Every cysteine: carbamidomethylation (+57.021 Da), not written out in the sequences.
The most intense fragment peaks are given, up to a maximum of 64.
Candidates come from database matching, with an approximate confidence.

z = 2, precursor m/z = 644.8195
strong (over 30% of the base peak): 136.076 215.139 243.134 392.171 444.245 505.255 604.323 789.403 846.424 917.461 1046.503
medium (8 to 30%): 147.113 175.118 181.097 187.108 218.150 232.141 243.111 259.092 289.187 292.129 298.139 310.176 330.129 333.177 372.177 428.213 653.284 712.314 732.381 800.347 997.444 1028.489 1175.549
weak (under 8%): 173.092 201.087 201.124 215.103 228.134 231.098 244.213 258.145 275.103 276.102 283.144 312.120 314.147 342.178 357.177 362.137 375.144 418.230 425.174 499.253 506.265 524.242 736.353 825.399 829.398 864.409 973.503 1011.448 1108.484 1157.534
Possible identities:
- IEEAGGQVICGR - 99%
Elemental formula: C52H89N17O19S
Calculated monoisotopic mass: 1287.6241 Da
Precursor error: +0.2 ppm
Explained intensity: 65%
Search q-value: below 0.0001
From protein: Protein phosphatase family protein (EHI_179330, C4M9X3)
Location: 163-174
Fragment annotation: internal-EA-CO = 173.09; y1 = 175.12; internal-EA = 201.09; a2 = 215.14; internal-QV = 228.13; internal-EE-CO = 231.10; y2 = 232.14; internal-GGQ = 243.11; b2 = 243.13; internal-EE = 259.09; internal-EEA-H2O = 312.12; internal-AGGQ = 314.15; internal-EEA = 330.13; internal-GGQV = 342.18; b3 = 372.18; y3-NH3 = 375.14; y3 = 392.17; y4 = 505.26; y5 = 604.32; y6 = 732.38; y7 = 789.40; y8-NH3 = 829.40; y8 = 846.42; y9 = 917.46; y10-H2O = 1028.49; y10 = 1046.50; y11-H2O = 1157.53; y11 = 1175.55

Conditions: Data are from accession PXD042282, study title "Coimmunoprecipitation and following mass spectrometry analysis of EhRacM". Organism of origin: Entamoeba histolytica HM-1:IMSS. Conditions of this sample: strain: HM-1:IMSS; material: trophozoites; genotype: HA-EhRacM overexpression; treatment: DSP crosslinking; medium: BIS medium; extract: anti-HA co-immunoprecipitation eluate. The peptides come from proteins digested with trypsin. Instrument: Orbitrap Fusion Lumos.